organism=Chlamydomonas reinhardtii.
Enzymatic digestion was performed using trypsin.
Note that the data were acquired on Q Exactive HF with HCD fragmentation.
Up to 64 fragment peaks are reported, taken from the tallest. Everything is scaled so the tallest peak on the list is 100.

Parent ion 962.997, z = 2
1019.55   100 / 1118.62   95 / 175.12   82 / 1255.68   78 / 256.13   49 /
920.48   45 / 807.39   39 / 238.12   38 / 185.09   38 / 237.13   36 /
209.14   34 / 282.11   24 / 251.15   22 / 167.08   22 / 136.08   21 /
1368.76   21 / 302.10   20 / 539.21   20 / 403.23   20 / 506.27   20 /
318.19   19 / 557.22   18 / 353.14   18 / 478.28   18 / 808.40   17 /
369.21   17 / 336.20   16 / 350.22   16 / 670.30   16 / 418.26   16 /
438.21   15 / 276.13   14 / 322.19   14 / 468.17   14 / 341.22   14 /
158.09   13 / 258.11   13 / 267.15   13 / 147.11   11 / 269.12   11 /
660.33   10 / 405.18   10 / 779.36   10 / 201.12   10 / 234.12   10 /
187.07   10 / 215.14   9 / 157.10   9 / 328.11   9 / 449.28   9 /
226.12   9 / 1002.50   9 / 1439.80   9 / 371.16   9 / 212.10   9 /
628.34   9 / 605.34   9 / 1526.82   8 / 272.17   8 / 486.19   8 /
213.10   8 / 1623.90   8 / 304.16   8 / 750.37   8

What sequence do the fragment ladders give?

A neutral mass of 1923.979 Da follows from the precursor at m/z 962.997 with charge 2+.

y series (read from the C-terminus; start 19.018, water plus a proton):
y1 175.12: +156.10 = R
y2 304.16: +129.04 = E
y3 403.23: +99.07 = V
y5 660.33: +257.10 = a gap consistent with A + W, or C(+57.02) + P, or E + Q
y7 920.48: +260.15 = a gap consistent with F + L/I
y8 1019.55: +99.07 = V
y9 1118.62: +99.07 = V
y10 1255.68: +137.06 = H
y11 1368.76: +113.08 = L/I
y12 1439.80: +71.04 = A
y13 1526.82: +87.02 = S
From the last y ion up to MH+: 398.17 = a stretch that the mass alone does not identify

b ladder (N-terminus first), start = proton (1.007):
b 187.07: +186.06 = a gap consistent with W, or A + D, or E + G
b 302.10: +115.03 = D
b 486.19: +184.09 = a gap consistent with P + S
b 557.22: +71.03 = A
b 670.30: +113.08 = L/I

b 302.10 plus y 1526.82 differs from the neutral mass plus two protons by 97.07 = P

These singly charged ions give only part of the sequence: [gap 186.06]DPSALHVV[gap 260.15][gap 257.10]VER. Read L as L or I.

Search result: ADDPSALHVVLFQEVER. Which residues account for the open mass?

AD weighs 186.064, for the gap of 186.06.
LF weighs 260.152, for the gap of 260.15.
QE weighs 257.101, for the gap of 257.10.
The peptide's calculated mass is 1923.969 Da.

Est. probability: 99%
Labelled peaks: {"175.12": "y1", "304.16": "y2", "403.23": "y3", "660.33": "y5", "920.48": "y7", "1019.55": "y8", "1118.62": "y9", "1255.68": "y10", "628.34": "y10^2", "1368.76": "y11", "1439.80": "y12", "1526.82": "y13", "1623.90": "y14", "187.07": "b2", "302.10": "b3", "486.19": "b5", "557.22": "b6", "670.30": "b7", "158.09": "y1-NH3", "468.17": "b5-H2O", "539.21": "b6-H2O", "157.10": "int(PS-CO)", "167.08": "int(PS-H2O)", "185.09": "int(PS)", "209.14": "int(HV-CO)", "237.13": "int(HV)", "238.12": "int(PSA-H2O)", "251.15": "int(LH)", "256.13": "int(PSA)", "258.11": "int(QE)", "276.13": "int(FQ)", "322.19": "int(ALH)", "328.11": "int(DDP)", "336.20": "int(HVV)", "350.22": "int(LHV)", "369.21": "int(PSAL)", "371.16": "int(DPSA)", "405.18": "int(FQE)", "449.28": "int(LHVV)", "506.27": "int(PSALH)", "605.34": "int(PSALHV)"}